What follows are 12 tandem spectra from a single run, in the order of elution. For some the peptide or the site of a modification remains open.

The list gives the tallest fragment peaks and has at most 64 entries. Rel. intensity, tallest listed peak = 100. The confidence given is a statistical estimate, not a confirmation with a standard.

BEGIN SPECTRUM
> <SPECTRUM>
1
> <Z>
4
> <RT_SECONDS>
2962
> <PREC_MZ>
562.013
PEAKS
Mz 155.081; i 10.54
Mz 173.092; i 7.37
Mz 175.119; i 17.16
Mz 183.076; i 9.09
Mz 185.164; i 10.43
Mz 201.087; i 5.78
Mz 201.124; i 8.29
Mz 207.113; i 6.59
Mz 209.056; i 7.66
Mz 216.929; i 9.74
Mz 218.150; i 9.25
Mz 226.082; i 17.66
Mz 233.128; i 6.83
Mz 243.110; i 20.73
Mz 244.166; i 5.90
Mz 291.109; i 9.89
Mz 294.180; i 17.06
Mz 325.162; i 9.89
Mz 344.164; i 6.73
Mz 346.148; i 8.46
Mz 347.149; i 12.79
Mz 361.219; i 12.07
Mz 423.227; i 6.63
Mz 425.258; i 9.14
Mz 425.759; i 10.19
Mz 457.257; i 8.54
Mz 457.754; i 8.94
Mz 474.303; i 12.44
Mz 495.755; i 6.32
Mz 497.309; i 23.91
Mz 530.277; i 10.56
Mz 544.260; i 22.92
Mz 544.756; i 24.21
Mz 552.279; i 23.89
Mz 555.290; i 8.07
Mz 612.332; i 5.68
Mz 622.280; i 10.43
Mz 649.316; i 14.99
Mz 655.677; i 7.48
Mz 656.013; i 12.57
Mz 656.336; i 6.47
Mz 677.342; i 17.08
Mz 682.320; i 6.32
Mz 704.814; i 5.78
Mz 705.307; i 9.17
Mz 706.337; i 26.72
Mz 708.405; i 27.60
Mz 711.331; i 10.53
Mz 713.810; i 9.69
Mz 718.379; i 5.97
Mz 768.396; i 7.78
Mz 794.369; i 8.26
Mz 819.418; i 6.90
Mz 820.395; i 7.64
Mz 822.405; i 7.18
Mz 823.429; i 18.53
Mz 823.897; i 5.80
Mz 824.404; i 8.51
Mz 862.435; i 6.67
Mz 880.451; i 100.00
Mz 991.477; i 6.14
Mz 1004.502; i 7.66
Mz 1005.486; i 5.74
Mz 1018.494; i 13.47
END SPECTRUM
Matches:
* [Acetyl]-ASFNHFDKDHGGALGPEEFK 40%
Peak annotations: y6 706.337 | y2 294.180 | y5 649.316 | y19(3+) 711.331 | y5(2+) 325.162 | b13(2+) 713.810 | b2-H2O 183.076 | y15(2+) isotope 824.404 | y10 1004.502 | a2 173.092 | y7 819.418 | y3 423.227 | y18(3+) 682.320 | y15(2+) 823.897 | b2 201.087

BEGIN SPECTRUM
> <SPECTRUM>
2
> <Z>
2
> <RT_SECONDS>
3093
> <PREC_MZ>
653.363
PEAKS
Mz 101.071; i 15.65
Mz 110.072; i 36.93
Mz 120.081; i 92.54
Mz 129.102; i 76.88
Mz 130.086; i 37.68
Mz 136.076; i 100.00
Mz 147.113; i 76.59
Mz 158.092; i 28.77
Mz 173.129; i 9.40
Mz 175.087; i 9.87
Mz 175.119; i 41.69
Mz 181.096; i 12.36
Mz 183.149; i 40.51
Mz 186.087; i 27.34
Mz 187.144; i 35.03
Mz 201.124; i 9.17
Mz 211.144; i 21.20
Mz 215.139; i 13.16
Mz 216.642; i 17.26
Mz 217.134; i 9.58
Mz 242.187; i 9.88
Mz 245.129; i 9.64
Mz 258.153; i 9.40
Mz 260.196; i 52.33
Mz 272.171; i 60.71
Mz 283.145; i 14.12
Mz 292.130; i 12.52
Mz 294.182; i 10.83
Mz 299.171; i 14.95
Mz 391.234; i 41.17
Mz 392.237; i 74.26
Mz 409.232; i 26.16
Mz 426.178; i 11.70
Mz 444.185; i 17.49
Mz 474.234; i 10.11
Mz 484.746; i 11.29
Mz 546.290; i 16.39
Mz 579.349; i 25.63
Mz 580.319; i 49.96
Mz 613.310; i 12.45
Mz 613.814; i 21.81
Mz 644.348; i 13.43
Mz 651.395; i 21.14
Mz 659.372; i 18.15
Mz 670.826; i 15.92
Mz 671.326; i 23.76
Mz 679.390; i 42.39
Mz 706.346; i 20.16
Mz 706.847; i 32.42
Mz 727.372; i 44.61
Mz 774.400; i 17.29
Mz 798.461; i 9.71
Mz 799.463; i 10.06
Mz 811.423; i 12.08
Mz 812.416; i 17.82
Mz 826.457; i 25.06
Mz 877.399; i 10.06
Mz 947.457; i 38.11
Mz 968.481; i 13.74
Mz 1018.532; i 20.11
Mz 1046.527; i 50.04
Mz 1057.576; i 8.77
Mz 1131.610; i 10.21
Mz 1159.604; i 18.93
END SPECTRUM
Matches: unidentified

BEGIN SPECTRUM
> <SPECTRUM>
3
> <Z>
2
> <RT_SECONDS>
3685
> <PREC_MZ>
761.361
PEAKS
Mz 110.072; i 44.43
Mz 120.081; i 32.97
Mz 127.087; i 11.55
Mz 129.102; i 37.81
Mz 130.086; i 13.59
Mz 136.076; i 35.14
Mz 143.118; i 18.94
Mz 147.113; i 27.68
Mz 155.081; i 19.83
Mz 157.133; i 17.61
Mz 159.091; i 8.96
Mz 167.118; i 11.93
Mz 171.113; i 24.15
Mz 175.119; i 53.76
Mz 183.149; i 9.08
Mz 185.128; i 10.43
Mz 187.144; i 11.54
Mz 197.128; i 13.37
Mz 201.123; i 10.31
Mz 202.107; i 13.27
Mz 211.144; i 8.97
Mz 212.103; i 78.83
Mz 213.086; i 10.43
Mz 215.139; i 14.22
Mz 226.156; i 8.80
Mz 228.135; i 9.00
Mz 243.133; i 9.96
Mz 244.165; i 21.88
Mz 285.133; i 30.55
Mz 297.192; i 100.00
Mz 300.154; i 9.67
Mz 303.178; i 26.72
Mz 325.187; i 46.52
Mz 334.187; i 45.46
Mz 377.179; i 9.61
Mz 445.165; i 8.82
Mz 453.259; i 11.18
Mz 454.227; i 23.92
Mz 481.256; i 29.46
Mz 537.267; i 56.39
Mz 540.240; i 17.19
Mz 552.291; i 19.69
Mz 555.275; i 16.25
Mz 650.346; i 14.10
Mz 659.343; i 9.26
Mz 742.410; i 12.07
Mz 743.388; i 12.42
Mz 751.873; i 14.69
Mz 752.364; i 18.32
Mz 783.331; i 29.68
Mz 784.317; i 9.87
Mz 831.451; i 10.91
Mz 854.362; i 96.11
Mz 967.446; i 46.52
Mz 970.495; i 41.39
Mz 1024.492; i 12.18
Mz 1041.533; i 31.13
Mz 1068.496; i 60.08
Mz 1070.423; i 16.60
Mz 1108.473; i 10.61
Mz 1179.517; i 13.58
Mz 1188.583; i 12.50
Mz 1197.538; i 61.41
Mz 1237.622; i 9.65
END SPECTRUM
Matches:
* [Delta:H(2)C(2)]-AGGIETIANEYSDR 90%
Peak annotations: a4 297.192 | y7 854.362 | b3 212.103 | y10 1197.538 | y9 1068.496 | b6-H2O 537.267 | y1 175.119 | b4 325.187 | y8 967.446 | imm Y 136.076 | y6 783.331 | internal GI 171.113 | b5 454.227 | b2 155.081 | internal GI-CO 143.118 | prec-H2O(2+) 752.364 | internal IA-CO 157.133 | y4 540.240 | b6 555.275 | internal TI 215.139 | b7-H2O 650.346 | y10-H2O 1179.517 | internal TI-H2O 197.128 | a2 127.087 | internal TI-CO 187.144 | internal IA 185.128 | internal IE 243.133 | internal GIE 300.154 | y3 377.179 | internal GGI 228.135

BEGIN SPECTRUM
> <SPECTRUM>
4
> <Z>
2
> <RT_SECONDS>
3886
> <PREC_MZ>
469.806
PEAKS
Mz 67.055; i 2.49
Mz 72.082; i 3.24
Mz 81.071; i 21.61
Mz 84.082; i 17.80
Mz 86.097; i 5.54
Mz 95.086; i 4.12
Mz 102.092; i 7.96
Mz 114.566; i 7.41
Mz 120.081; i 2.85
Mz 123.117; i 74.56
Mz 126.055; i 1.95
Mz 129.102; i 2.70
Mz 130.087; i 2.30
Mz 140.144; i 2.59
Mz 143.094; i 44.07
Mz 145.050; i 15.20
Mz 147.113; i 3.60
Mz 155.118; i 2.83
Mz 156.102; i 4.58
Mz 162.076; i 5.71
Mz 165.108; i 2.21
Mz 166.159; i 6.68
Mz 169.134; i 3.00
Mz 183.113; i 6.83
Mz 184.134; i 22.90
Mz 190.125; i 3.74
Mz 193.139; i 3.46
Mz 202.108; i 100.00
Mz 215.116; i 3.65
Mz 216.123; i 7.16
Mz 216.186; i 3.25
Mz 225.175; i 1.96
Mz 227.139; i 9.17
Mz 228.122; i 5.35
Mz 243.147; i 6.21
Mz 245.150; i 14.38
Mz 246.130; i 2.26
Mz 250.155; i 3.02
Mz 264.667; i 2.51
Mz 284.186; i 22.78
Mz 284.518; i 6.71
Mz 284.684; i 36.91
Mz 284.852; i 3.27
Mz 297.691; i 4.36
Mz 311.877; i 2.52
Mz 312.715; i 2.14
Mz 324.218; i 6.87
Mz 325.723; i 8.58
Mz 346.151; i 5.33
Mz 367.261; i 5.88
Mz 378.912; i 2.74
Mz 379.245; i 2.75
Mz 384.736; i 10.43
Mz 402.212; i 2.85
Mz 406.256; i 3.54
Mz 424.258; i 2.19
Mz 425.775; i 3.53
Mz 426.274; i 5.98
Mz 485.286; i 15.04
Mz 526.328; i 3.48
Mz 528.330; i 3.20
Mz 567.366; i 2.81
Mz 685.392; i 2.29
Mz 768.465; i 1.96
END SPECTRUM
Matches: no confident match

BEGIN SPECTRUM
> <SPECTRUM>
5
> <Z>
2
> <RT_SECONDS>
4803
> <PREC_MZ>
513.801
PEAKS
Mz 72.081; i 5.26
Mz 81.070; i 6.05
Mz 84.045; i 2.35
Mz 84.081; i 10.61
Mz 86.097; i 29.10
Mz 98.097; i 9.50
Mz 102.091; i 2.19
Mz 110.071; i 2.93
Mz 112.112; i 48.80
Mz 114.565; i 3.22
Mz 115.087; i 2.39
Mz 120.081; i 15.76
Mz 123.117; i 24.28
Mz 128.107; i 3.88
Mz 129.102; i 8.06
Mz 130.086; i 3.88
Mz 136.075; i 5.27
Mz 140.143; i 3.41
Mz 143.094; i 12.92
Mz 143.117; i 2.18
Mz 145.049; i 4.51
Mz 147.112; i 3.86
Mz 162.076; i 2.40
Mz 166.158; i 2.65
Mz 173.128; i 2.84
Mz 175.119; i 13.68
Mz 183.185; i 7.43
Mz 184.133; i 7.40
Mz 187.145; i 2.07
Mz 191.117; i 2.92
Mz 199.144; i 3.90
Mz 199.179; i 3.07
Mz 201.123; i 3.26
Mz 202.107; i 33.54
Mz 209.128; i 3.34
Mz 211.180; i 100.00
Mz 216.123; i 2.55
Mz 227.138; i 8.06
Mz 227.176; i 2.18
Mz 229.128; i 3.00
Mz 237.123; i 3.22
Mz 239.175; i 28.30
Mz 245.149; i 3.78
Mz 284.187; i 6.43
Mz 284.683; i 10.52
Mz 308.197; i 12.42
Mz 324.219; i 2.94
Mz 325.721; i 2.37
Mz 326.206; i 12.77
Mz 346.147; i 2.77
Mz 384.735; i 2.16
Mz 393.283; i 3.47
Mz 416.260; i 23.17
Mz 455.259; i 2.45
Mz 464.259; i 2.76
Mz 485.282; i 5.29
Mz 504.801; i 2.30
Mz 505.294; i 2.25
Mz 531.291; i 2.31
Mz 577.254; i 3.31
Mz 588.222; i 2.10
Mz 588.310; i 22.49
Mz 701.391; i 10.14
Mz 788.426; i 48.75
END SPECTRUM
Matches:
* [Delta:H(2)C(2)]-VLSIGDGIAR 85%
Peak annotations: a2 211.180 | y8 788.426 | imm L/I 86.097 | b2 239.175 | y4 416.260 | y6 588.310 | y1 175.119 | b3 326.206 | b3-H2O 308.197 | y7 701.391 | a1 98.097 | imm V 72.081 | internal LS 201.123 | y2-NH3 229.128 | internal LS-CO 173.128 | y5 531.291 | prec-H2O(2+) 504.801 | prec-NH3(2+) 505.294

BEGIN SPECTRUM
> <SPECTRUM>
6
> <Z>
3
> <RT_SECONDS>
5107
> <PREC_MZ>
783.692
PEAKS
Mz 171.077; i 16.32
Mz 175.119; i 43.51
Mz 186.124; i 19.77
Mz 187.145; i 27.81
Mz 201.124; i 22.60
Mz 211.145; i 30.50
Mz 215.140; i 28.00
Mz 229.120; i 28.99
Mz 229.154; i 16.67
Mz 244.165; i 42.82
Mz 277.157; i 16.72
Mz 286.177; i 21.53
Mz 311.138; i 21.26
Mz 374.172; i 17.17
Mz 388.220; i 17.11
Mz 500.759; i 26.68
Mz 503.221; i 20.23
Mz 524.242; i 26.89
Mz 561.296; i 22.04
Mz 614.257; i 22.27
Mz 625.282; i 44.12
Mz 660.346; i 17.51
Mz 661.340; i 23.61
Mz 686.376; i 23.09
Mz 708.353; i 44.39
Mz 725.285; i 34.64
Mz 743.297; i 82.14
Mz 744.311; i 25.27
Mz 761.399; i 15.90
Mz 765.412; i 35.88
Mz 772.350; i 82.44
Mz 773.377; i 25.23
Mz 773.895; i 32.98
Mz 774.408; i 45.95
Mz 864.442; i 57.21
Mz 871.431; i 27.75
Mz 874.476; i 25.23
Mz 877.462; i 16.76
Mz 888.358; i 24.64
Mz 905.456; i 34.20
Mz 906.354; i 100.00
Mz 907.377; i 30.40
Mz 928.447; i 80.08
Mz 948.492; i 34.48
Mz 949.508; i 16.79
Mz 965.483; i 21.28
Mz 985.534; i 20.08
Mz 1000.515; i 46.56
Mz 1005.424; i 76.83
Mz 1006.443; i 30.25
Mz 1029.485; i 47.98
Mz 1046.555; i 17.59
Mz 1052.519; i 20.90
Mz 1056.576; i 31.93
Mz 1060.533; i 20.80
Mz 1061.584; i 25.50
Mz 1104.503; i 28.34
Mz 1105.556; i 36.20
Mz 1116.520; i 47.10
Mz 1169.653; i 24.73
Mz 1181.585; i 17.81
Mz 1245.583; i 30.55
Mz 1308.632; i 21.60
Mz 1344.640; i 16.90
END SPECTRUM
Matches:
* [Acetyl]-WGEAGAEYVVESTGVFTTM[Oxidation]EK 65%
Peak annotations: b8 906.354 | y6 772.350 | b7 743.297 | y8 928.447 | b9 1005.424 | y8-CH4SO 864.442 | y9 1029.485 | y10 1116.520 | y6-CH4SO 708.353 | y5 625.282 | b7-H2O 725.285 | y11 1245.583 | b10 1104.503 | y7 871.431 | y4 524.242 | b8-H2O 888.358 | b6 614.257 | y10-CH4SO 1052.519 | y12 1344.640

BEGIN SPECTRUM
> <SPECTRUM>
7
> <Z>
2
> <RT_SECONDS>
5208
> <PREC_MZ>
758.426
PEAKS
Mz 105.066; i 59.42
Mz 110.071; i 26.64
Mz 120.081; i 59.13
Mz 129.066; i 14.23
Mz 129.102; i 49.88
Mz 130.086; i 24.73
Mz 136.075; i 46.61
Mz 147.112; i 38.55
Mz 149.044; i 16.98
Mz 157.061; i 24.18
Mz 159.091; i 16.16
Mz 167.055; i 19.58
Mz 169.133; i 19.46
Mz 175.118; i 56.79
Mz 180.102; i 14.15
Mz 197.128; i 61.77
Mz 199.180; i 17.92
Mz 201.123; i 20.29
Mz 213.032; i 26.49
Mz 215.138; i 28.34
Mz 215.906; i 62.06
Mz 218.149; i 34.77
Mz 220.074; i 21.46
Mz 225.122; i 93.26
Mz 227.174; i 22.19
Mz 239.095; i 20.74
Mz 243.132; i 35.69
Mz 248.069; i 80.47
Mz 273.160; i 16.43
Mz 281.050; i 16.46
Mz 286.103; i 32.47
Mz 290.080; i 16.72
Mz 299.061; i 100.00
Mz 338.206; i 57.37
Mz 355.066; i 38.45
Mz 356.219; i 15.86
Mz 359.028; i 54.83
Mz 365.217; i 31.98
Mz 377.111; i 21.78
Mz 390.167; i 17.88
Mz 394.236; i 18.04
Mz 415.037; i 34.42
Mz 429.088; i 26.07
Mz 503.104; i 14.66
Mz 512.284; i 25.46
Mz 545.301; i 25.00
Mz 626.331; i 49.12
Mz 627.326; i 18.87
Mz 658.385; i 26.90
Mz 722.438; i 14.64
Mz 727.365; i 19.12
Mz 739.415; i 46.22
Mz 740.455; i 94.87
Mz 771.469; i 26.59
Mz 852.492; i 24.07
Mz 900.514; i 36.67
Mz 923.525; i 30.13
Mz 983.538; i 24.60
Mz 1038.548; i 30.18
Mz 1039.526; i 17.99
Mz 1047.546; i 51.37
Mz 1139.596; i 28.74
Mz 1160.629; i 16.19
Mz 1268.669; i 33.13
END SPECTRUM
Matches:
* [Acetyl]-TVLIM[Oxidation]ELINNVAK 75%
Peak annotations: b2-H2O 225.122 | b3-H2O 338.206 | y9 1047.546 | y1-H2O 129.102 | y1 147.112 | y8 900.514 | b2 243.132 | y2 218.149 | a2 215.138 | y6 658.385 | y7 771.469 | y5 545.301 | y1-NH3 130.086 | y2-NH3 201.123 | b6-H2O 727.365 | internal IM[Oxidation]E 390.167 | y10 1160.629 | b3 356.219

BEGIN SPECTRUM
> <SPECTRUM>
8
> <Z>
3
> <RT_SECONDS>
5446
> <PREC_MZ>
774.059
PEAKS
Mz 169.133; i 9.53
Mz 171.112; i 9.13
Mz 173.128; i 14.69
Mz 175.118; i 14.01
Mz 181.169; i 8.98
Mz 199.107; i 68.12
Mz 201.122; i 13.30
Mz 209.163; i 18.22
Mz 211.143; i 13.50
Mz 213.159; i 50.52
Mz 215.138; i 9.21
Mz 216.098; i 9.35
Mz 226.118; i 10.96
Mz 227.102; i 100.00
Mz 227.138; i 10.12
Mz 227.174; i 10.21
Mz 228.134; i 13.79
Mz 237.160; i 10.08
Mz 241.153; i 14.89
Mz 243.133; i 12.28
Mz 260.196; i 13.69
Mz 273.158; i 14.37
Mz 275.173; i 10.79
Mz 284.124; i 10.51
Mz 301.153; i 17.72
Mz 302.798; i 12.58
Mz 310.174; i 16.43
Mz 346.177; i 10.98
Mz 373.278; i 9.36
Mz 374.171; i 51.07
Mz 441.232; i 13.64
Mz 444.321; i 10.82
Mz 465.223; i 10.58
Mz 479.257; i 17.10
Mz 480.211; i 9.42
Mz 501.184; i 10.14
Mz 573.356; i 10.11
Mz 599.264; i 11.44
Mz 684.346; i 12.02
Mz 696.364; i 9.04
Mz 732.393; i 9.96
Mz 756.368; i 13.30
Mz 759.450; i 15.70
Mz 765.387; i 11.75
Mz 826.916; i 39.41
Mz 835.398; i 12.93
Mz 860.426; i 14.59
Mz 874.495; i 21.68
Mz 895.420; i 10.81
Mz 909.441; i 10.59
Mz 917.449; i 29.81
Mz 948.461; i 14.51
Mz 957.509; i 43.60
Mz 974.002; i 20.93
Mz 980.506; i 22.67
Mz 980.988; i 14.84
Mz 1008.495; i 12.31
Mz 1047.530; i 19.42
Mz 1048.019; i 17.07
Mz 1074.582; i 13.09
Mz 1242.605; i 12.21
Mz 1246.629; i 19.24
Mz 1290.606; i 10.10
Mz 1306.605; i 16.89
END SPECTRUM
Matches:
* [Delta:H(2)C(2)]-EAFLNTEDKGDSLDSVEALIK 90%
Peak annotations: b2 227.102 | a2 199.107 | b3 374.171 | y17(2+) 917.449 | y8 874.495 | y18(2+) 974.002 | y19(2+) 1047.530 | y12 1246.629 | y7 759.450 | y16(2+) 860.426 | y2 260.196 | b6-H2O 684.346 | a3 346.177 | y4 444.321 | y5 573.356 | y3 373.278

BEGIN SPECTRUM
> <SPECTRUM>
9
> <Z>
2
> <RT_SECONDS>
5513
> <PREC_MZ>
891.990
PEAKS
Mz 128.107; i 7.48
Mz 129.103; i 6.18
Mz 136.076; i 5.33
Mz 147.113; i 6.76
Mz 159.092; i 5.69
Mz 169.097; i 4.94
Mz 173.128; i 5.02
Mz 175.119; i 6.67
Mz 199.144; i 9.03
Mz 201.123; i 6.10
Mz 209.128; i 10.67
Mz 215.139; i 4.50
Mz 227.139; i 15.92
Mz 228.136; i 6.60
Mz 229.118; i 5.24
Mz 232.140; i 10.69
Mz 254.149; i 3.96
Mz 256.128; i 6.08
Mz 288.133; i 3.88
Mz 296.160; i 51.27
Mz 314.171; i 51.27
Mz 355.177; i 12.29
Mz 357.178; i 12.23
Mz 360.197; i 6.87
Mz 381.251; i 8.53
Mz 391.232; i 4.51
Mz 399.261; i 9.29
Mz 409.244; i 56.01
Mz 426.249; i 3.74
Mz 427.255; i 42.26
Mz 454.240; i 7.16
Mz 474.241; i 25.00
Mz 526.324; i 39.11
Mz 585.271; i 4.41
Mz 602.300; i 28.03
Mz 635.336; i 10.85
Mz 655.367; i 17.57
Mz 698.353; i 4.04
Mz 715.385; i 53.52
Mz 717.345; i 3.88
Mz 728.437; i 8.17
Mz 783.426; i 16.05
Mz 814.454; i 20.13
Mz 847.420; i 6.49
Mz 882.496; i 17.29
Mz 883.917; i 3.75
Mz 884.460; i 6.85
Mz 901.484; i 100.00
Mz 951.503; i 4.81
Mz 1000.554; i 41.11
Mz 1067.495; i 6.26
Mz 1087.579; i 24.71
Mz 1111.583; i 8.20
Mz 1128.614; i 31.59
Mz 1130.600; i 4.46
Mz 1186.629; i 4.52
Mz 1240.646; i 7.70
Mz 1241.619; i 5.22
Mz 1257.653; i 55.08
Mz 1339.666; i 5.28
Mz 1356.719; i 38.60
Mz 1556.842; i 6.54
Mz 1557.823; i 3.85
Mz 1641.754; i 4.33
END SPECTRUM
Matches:
* [Acetyl]-LASIVEQVSVLQNQGR 90%
Peak annotations: y8 901.484 | b4-H2O 409.244 | y11 1257.653 | y6 715.385 | b3-H2O 296.160 | b3 314.171 | b4 427.255 | y9 1000.554 | b5 526.324 | y12 1356.719 | y10 1128.614 | y5 602.300 | y4 474.241 | y7 814.454 | b6 655.367 | b8 882.496 | b7 783.426 | b2 227.139 | internal VEQ 357.178 | y2 232.140 | b2-H2O 209.128 | a4 399.261 | a2 199.144 | y10-NH3 1111.583 | a1 128.107 | y3 360.197 | y8-NH3 884.460 | y1 175.119 | internal QV 228.136 | y14 1556.842 | internal SI 201.123 | internal VE 229.118 | internal SI-CO 173.128 | y5-NH3 585.271 | y6-NH3 698.353

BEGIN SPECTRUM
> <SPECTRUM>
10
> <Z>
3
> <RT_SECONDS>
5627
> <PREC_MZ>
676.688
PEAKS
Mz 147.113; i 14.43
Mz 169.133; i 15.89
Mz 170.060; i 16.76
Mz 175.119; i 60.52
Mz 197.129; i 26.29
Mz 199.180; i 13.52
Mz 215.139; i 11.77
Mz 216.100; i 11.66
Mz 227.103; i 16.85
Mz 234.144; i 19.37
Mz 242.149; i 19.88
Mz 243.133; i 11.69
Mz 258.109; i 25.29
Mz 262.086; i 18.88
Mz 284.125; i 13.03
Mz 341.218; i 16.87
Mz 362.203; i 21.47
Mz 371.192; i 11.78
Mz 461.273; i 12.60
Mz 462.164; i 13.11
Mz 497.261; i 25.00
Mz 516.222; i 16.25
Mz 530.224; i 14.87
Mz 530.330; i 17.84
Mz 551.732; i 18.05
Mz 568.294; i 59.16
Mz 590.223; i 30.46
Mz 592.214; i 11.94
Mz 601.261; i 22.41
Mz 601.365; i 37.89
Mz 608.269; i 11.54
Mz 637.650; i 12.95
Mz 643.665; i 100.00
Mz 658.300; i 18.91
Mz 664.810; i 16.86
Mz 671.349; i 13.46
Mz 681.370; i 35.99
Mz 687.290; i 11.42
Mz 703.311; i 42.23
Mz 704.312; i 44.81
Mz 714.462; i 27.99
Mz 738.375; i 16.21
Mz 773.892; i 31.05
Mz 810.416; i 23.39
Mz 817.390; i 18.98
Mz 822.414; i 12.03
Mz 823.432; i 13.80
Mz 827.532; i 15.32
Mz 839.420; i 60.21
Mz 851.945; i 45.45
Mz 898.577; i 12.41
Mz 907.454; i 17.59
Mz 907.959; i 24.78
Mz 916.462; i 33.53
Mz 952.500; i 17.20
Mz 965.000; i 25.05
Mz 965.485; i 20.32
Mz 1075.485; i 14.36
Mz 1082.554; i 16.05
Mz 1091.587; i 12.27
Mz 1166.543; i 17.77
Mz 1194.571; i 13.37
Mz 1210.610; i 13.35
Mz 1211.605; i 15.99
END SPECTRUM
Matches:
* VPEGVAGAPNEAALLALIER with a calcium ion in place of two protons (+37.947 Da); the site is not settled 90%
Peak annotations: y19(3+) 643.665 | y1 175.119 | y17(3+) 568.294 | y17(2+) 851.945 | y5 601.365 | b8 681.370 | y18(2+) 916.462 | y15(2+) 773.892 | y6 714.462 | b2 197.129 | y19(2+) 965.000 | y18-NH3(2+) 907.959 | y4 530.330 | y18-H2O(2+) 907.454 | y14(2+) 738.375 | a2 169.133 | y7 827.532 | y16(2+) 823.432 | internal PEG 284.125 | y8 898.577

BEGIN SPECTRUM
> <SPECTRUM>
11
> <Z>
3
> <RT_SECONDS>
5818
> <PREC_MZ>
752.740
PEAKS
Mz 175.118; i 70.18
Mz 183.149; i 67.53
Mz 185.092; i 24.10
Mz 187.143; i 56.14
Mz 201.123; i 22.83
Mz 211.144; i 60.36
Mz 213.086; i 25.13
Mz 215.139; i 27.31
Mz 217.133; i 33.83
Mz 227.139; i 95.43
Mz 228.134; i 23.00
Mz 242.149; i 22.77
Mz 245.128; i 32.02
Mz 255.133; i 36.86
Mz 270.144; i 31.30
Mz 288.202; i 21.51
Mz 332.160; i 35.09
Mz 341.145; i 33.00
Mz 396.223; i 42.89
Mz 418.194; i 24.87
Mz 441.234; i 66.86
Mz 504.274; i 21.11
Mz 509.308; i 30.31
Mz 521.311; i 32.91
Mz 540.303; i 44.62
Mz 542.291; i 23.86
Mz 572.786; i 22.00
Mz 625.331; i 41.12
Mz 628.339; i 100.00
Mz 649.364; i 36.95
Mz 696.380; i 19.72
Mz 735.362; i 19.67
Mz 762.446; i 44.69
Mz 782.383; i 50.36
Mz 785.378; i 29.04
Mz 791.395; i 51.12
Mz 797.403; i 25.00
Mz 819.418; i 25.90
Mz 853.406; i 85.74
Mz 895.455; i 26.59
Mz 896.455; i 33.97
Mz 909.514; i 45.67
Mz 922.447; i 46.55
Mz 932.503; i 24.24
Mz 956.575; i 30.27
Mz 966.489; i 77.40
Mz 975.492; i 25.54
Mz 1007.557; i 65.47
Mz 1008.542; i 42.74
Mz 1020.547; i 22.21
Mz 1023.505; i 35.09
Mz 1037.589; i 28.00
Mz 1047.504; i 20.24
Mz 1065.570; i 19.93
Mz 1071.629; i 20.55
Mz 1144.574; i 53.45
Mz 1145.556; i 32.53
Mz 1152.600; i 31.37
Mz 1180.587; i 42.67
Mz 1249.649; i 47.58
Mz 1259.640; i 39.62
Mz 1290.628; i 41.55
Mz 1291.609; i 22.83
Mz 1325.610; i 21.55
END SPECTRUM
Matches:
* [Delta:H(2)C(2)]-IAGQLKDPGTPDQFLQNFLK 85%
Peak annotations: a2 183.149 | b10 1007.557 | b2 211.144 | y10 1249.649 | y7 909.514 | y6 762.446 | b4 396.223 | y10(2+) 625.331 | y5 649.364 | internal PDQ 341.145 | y4 521.311 | y9 1152.600 | b5 509.308 | y8 1037.589 | y8-NH3 1020.547 | b10(2+) 504.274

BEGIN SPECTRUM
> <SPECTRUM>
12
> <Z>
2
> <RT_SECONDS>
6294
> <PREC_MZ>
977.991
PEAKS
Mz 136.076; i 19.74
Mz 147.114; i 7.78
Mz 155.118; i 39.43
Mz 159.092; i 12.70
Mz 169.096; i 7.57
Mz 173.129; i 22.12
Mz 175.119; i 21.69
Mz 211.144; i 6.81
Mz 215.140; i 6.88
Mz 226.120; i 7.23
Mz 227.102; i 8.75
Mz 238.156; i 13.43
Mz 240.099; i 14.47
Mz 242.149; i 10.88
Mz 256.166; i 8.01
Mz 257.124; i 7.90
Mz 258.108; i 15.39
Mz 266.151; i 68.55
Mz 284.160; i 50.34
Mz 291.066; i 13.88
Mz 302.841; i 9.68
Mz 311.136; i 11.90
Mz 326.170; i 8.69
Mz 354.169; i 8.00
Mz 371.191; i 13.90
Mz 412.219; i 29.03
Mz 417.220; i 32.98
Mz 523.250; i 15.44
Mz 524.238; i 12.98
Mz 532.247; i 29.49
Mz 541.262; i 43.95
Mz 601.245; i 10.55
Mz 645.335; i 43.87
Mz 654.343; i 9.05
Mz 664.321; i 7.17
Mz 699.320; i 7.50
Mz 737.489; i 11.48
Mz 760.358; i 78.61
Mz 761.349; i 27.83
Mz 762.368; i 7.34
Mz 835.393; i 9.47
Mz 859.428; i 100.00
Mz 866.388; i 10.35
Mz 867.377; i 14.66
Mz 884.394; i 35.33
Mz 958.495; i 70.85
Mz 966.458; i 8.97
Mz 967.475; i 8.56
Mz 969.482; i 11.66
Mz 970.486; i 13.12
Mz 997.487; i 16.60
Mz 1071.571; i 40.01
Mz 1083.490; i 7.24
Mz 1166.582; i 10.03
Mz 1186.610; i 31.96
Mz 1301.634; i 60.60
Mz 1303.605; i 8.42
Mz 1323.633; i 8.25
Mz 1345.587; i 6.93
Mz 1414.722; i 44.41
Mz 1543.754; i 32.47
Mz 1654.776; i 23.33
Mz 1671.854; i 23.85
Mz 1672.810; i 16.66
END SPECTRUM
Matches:
* [Acetyl]-LQQELDDLVVDLDNQR 55%
Peak annotations: y7 859.428 | y6 760.358 | y8 958.495 | b2-H2O 266.151 | y11 1301.634 | b2 284.160 | y12 1414.722 | b4 541.262 | y5 645.335 | y9 1071.571 | b7 884.394 | y3 417.220 | y13 1543.754 | y10 1186.610 | y4 532.247 | b3 412.219 | y14-NH3 1654.776 | y1 175.119 | b8 997.487 | b4-H2O 523.250 | internal QE 258.108 | b7-NH3 867.377 | internal QE-H2O 240.099 | internal QEL 371.191 | b4-NH3 524.238 | prec-NH3(2+) 969.482 | b7-H2O 866.388 | b5 654.343 | a2 256.166 | internal QQ 257.124

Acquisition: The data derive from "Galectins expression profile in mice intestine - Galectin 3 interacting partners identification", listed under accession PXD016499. Organism of origin: Mus musculus. Jejunum enterocyte lysates (Triton X-100/NP40); lactose-agarose pull-down with on-bead trypsin/LysC digestion, or Gal3-His Ni-NTA pull-down, SDS-PAGE band, in-gel digestion, StageTip desalting; nanoLC-MS/MS on Q Exactive HF-X or Orbitrap Fusion. Experimental condition: strain: C57BL/6; material: jejunum enterocytes. The enzyme used for digestion was trypsin. Spectra were acquired by HCD fragmentation.